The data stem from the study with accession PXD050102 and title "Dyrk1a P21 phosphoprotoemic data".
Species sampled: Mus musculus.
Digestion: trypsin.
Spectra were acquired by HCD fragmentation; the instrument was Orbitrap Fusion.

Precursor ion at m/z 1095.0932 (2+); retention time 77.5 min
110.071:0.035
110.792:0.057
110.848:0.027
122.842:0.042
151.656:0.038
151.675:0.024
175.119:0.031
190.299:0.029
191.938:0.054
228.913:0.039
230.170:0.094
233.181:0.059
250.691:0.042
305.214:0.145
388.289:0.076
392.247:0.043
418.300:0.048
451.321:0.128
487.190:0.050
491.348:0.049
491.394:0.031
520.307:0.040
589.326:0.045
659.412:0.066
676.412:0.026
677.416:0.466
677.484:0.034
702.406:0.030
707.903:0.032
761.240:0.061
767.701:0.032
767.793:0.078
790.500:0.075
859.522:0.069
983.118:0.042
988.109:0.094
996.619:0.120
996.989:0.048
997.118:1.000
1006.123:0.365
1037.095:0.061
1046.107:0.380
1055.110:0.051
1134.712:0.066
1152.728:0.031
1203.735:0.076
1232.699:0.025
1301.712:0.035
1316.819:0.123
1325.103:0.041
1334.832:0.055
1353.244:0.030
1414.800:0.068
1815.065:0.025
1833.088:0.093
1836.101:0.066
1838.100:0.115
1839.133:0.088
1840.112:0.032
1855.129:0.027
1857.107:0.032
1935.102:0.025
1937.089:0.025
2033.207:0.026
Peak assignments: 451.321 (y1 +K[+304.2071]), 677.416 (y3 +PE), 790.500 (y4 +I), 392.247 (b1 +[+304.2071]-S), 520.307 (b2 +Q), 1232.699 (b5 +S[+79.9663]LK[+304.2071]), 659.412 (y3-18), 859.522 (y5-98), 589.326 (b3-98), 702.406 (b4-98), 1134.712 (b5-98), 1301.712 (b6-98), 1414.800 (b7-98), 707.903 (b7-98(2+)), 1046.107 (prec-98(2+)), 305.214 (whole tag)
First choice: [+304.2071]-SQS[+79.9663]LK[+304.2071]S[+79.9663]IPEK[+304.2071]
Estimated confidence: very strong, 99%
Mods: a TMTpro tag on the N-terminus, phosphorylation on S3, a TMTpro tag on K5, phosphorylation on S6 and a TMTpro tag on K10
Theoretical neutral mass: 2188.1727 Da
Mass error: -0.4 ppm
Explained intensity: 31%
Bonds covered: 6 of 9
Measured neutral mass: 2188.172 Da